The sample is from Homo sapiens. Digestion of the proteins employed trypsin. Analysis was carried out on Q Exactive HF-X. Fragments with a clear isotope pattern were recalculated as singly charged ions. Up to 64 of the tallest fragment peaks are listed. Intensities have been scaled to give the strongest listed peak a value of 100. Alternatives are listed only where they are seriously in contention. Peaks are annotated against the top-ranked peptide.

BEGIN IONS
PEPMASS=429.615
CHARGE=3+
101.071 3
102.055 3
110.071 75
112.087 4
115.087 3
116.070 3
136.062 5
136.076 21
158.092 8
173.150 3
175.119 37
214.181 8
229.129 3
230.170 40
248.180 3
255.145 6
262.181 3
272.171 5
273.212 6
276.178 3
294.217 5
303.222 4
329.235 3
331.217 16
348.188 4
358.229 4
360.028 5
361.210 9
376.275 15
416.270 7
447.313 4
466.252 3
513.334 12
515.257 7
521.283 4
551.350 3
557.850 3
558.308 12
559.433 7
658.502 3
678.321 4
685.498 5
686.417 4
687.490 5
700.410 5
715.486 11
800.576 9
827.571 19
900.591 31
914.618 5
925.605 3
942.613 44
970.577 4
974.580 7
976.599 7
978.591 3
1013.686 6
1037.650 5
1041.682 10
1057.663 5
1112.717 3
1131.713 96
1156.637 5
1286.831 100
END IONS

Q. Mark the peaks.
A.
ion	m/z
y1+	175.119
y6+	700.410
b1++	294.217
b2+	715.486
b4+	942.613
b5+	1041.682
b6+	1112.717
y1-NH3+	158.092
y2-NH3+	229.129
a1+	559.433
a2+	687.490
a3+	800.576
a4+	914.618
a5+	1013.686
parent+	1286.831
Imm-Q	101.071
Imm-R-NH3	112.087
tag ion	230.170

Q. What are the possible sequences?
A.
- [+229.1629]-K[+229.1629]QINVAR: 0.95

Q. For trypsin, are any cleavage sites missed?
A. 1 (after K1).

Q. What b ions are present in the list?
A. b1, b2, b4, b5 and b6.

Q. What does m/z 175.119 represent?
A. The signal at m/z 175.119 is annotated y1+: the last residue (R), charge 1+.